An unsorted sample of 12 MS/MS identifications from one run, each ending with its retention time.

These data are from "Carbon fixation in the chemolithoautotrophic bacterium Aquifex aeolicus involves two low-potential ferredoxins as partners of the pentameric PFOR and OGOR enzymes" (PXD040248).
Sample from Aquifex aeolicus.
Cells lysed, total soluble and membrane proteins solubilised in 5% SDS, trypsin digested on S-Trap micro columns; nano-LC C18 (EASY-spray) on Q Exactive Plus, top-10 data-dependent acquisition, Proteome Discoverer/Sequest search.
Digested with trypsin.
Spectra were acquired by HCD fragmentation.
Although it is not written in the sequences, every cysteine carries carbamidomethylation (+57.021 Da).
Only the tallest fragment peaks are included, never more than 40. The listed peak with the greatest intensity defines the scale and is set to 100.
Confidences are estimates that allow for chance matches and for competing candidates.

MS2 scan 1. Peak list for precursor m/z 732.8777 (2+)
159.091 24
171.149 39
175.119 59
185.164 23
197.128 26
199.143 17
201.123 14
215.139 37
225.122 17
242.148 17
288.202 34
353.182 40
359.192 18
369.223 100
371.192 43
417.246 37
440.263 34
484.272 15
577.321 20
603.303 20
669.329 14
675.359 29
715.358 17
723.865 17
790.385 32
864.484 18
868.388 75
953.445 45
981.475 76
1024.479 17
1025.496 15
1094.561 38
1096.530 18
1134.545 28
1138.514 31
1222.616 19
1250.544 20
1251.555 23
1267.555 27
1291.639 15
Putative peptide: EIQILCMHAPPR
Estimated confidence: 99%
Assignments: 175.119 -> y1, 369.223 -> y3, 440.263 -> y4, 577.321 -> y5, 868.388 -> y7, 981.475 -> y8, 1094.561 -> y9, 1222.616 -> y10, 371.192 -> b3, 484.272 -> b4, 1025.496 -> b8, 1096.530 -> b9, 603.303 -> y10-NH3++, 225.122 -> b2-H2O, 353.182 -> b3-H2O, 215.139 -> a2, 723.865 -> parent-H2O++, 242.148 -> int IQ
tR = 94.8 min

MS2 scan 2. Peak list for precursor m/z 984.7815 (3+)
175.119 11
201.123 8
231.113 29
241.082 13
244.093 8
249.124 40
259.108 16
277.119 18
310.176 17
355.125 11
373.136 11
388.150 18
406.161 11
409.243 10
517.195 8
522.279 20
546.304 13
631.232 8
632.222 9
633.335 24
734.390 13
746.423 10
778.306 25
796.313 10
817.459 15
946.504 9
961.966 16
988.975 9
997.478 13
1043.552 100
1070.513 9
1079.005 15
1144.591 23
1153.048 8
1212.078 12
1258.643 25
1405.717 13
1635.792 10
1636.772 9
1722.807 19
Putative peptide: EFEENFYASLSDDFNTPEALSHVYK
Estimated confidence: 99%
Assignments: 310.176 -> y2, 409.243 -> y3, 546.304 -> y4, 633.335 -> y5, 746.423 -> y6, 817.459 -> y7, 946.504 -> y8, 1043.552 -> y9, 522.279 -> y9++, 1144.591 -> y10, 1258.643 -> y11, 1405.717 -> y12, 1635.792 -> y14, 1722.807 -> y15, 961.966 -> y17++, 997.478 -> y18++, 1079.005 -> y19++, 277.119 -> b2, 406.161 -> b3, 796.313 -> b6, 988.975 -> y18-NH3++, 1070.513 -> y19-NH3++, 259.108 -> b2-H2O, 388.150 -> b3-H2O, 517.195 -> b4-H2O, 631.232 -> b5-H2O, 632.222 -> b5-NH3, 778.306 -> b6-H2O, 249.124 -> a2, 201.123 -> int SL, 244.093 -> int EN, 355.125 -> int EEN-H2O, 373.136 -> int EEN
tR = 138.5 min

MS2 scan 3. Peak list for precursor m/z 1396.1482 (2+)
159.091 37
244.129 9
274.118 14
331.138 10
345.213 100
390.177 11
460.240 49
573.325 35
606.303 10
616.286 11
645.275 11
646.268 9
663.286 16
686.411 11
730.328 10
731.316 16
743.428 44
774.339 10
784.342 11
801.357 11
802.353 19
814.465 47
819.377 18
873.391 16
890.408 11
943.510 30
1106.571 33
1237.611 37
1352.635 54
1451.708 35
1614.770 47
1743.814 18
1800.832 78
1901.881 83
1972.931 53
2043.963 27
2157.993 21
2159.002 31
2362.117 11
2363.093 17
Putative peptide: GVSWGFNAATGEYVDMYEAGIIDPTK
Estimated confidence: 99%
Assignments: 345.213 -> y3, 460.240 -> y4, 573.325 -> y5, 686.411 -> y6, 743.428 -> y7, 814.465 -> y8, 943.510 -> y9, 1106.571 -> y10, 1237.611 -> y11, 1352.635 -> y12, 1451.708 -> y13, 1614.770 -> y14, 1743.814 -> y15, 1800.832 -> y16, 1901.881 -> y17, 1972.931 -> y18, 2043.963 -> y19, 2157.993 -> y20, 244.129 -> b3, 819.377 -> b8, 890.408 -> b9, 616.286 -> b6-H2O, 730.328 -> b7-H2O, 731.316 -> b7-NH3, 802.353 -> b8-NH3, 873.391 -> b9-NH3, 274.118 -> int SW, 331.138 -> int SWG, 390.177 -> int GFNA, 159.091 -> W immonium, 2159.002 -> y20 isotope
tR = 142.4 min

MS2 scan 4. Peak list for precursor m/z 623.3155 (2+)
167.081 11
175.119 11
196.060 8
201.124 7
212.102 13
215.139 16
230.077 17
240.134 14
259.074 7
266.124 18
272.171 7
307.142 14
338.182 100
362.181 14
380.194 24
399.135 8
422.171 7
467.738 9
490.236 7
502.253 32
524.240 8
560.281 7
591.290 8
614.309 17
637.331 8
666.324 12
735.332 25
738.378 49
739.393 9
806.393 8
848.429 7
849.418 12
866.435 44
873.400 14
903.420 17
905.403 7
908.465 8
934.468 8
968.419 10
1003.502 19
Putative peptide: EIHQTIADYR
Estimated confidence: 99%
Assignments: 175.119 -> y1, 338.182 -> y2, 524.240 -> y4, 637.331 -> y5, 738.378 -> y6, 866.435 -> y7, 1003.502 -> y8, 502.253 -> y8++, 380.194 -> b3, 848.429 -> y7-H2O, 849.418 -> y7-NH3, 362.181 -> b3-H2O, 490.236 -> b4-H2O, 591.290 -> b5-H2O, 215.139 -> a2, 614.309 -> parent-H2O++, 266.124 -> int HQ
tR = 52.3 min

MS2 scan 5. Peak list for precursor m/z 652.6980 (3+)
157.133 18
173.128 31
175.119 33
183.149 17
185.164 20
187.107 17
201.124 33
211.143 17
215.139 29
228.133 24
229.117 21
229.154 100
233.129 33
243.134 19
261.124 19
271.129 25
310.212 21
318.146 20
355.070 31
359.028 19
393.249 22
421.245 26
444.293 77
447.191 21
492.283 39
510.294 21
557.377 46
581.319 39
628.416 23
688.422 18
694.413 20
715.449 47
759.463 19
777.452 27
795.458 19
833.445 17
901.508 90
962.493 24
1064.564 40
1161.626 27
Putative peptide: EPIVAIATPYGESAIGIVR
Estimated confidence: 99%
Assignments: 175.119 -> y1, 444.293 -> y4, 557.377 -> y5, 628.416 -> y6, 715.449 -> y7, 901.508 -> y9, 1064.564 -> y10, 1161.626 -> y11, 581.319 -> y11++, 510.294 -> b5, 694.413 -> b7, 795.458 -> b8, 421.245 -> b4-H2O, 492.283 -> b5-H2O, 777.452 -> b8-H2O, 183.149 -> int PI-CO, 211.143 -> int PI, 233.129 -> int PY-CO, 261.124 -> int PY, 310.212 -> int PIV, 318.146 -> int PYG, 447.191 -> int PYGE
tR = 134.2 min

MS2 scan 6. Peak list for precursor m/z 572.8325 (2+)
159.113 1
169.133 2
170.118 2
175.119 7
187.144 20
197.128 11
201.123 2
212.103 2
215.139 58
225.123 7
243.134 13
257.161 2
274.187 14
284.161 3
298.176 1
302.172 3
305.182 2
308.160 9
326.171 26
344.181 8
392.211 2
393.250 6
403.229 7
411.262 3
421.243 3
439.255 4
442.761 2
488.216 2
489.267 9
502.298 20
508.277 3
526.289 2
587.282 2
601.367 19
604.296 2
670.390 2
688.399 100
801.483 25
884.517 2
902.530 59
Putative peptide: EITISVVEVR
Estimated confidence: 99%
Assignments: 175.119 -> y1, 274.187 -> y2, 403.229 -> y3, 502.298 -> y4, 601.367 -> y5, 688.399 -> y6, 801.483 -> y7, 902.530 -> y8, 243.134 -> b2, 344.181 -> b3, 257.161 -> y2-NH3, 670.390 -> y6-H2O, 884.517 -> y8-H2O, 442.761 -> y8-H2O++, 225.123 -> b2-H2O, 326.171 -> b3-H2O, 439.255 -> b4-H2O, 526.289 -> b5-H2O, 215.139 -> a2, 201.123 -> int IS, 284.161 -> int TIS-H2O, 302.172 -> int TIS
tR = 106.1 min

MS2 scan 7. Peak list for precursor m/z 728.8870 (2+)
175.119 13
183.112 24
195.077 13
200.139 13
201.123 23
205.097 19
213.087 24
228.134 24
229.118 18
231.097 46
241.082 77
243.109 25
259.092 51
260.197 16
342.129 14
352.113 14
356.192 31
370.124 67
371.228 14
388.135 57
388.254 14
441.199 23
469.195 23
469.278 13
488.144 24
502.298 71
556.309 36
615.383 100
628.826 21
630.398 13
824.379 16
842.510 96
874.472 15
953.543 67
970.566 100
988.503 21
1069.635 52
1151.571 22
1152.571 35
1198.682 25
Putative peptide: EEEVQNILNQIK
Estimated confidence: 99%
Assignments: 260.197 -> y2, 388.254 -> y3, 502.298 -> y4, 615.383 -> y5, 842.510 -> y7, 970.566 -> y8, 1069.635 -> y9, 1198.682 -> y10, 259.092 -> b2, 388.135 -> b3, 371.228 -> y3-NH3, 953.543 -> y8-NH3, 241.082 -> b2-H2O, 370.124 -> b3-H2O, 469.195 -> b4-H2O, 824.379 -> b7-H2O, 231.097 -> a2, 200.139 -> int VQ-CO, 201.123 -> int EV-CO, 228.134 -> int VQ, 229.118 -> int EV, 243.109 -> int QN, 356.192 -> int QNI, 469.278 -> int QNIL
tR = 124.9 min

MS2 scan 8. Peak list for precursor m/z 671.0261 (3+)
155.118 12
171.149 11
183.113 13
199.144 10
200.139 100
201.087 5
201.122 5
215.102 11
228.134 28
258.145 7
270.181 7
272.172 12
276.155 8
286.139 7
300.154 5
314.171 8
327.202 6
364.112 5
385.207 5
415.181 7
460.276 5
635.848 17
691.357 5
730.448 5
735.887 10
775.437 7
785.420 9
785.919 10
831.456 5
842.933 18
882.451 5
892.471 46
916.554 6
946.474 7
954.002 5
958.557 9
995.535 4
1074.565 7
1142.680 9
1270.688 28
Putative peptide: NIVDVAEPVKDLEEALEK
Estimated confidence: 99%
Assignments: 276.155 -> y2, 460.276 -> y4, 946.474 -> y8, 1074.565 -> y9, 1270.688 -> y11, 635.848 -> y11++, 735.887 -> y13++, 785.420 -> y14++, 842.933 -> y15++, 892.471 -> y16++, 228.134 -> b2, 327.202 -> b3, 258.145 -> y2-H2O, 691.357 -> y12-H2O++, 200.139 -> a2, 201.087 -> int AE, 215.102 -> int VD, 286.139 -> int DVA, 300.154 -> int VAE, 314.171 -> int VDV, 385.207 -> int VDVA, 415.181 -> int DVAE, 785.919 -> y14++ isotope
Probable second peptide in the scan: VVALDLAALVAGTK (2+), giving 199.144 -> b2, 270.181 -> b3, 730.448 -> y8, 958.557 -> y10, 1142.680 -> y12
tR = 137.2 min

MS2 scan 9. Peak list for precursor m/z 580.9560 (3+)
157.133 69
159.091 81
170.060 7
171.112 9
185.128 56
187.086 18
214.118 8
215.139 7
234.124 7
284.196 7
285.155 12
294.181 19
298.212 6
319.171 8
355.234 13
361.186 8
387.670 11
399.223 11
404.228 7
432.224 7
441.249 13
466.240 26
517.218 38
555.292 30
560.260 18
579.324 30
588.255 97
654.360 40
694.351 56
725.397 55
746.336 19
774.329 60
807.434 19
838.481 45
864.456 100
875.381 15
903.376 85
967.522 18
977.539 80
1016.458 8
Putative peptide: RACEAWELAVNFFK
Estimated confidence: 99%
Assignments: 294.181 -> y2, 441.249 -> y3, 555.292 -> y4, 654.360 -> y5, 725.397 -> y6, 838.481 -> y7, 967.522 -> y8, 517.218 -> b4, 588.255 -> b5, 774.329 -> b6, 387.670 -> b6++, 903.376 -> b7, 1016.458 -> b8, 319.171 -> y5-NH3++, 560.260 -> a5, 746.336 -> a6, 875.381 -> a7, 157.133 -> int LA-CO, 171.112 -> int AV, 185.128 -> int LA, 214.118 -> int VN, 284.196 -> int LAV, 285.155 -> int AVN, 361.186 -> int VNF, 432.224 -> int AVNF, 159.091 -> W immonium
tR = 136.3 min

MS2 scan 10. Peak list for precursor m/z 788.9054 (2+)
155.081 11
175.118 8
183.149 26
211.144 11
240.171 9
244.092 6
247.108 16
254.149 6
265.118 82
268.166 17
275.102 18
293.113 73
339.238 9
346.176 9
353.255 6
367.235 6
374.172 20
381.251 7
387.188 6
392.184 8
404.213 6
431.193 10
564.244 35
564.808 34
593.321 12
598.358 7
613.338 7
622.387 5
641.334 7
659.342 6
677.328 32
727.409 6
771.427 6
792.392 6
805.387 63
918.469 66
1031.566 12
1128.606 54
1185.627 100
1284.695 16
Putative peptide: EYVGPIIQLCQEK
Estimated confidence: 99%
Assignments: 404.213 -> y3, 564.244 -> y4, 677.328 -> y5, 805.387 -> y6, 918.469 -> y7, 1128.606 -> y9, 564.808 -> y9++, 1185.627 -> y10, 593.321 -> y10++, 1284.695 -> y11, 293.113 -> b2, 392.184 -> b3, 659.342 -> b6, 387.188 -> y3-NH3, 275.102 -> b2-H2O, 374.172 -> b3-H2O, 431.193 -> b4-H2O, 641.334 -> b6-H2O, 265.118 -> a2, 155.081 -> int GP, 183.149 -> int PI-CO, 211.144 -> int PI, 254.149 -> int VGP, 268.166 -> int GPI, 367.235 -> int VGPI, 381.251 -> int GPII
tR = 113.1 min

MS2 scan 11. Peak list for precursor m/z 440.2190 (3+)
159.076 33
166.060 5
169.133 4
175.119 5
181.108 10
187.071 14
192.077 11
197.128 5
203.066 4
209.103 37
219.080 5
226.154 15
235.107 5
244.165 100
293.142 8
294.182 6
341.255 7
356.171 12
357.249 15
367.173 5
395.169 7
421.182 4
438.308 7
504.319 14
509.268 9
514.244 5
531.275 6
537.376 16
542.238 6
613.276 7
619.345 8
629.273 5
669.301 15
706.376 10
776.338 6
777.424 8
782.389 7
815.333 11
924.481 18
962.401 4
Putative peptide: GEAHFASDFLPK
Estimated confidence: 99%
Assignments: 244.165 -> y2, 357.249 -> y3, 504.319 -> y4, 619.345 -> y5, 706.376 -> y6, 777.424 -> y7, 924.481 -> y8, 531.275 -> y9++, 187.071 -> b2, 395.169 -> b4, 542.238 -> b5, 613.276 -> b6, 815.333 -> b8, 962.401 -> b9, 226.154 -> y2-H2O, 159.076 -> a2, 367.173 -> a4, 514.244 -> a5, 181.108 -> int AH-CO, 203.066 -> int SD, 209.103 -> int AH, 356.171 -> int AHF
tR = 92.3 min

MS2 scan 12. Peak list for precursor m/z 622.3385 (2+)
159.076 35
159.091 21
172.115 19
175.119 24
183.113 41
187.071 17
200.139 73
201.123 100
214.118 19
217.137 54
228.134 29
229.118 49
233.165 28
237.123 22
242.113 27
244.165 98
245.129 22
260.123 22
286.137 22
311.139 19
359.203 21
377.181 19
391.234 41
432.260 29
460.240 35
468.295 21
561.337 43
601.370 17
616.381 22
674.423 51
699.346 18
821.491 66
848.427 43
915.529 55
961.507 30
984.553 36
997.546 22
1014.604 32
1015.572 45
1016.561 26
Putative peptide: TGTYFIGLFPK
Estimated confidence: 99%
Assignments: 244.165 -> y2, 391.234 -> y3, 561.337 -> y5, 674.423 -> y6, 821.491 -> y7, 984.553 -> y8, 159.076 -> b2, 260.123 -> b3, 242.113 -> b3-H2O
tR = 131.3 min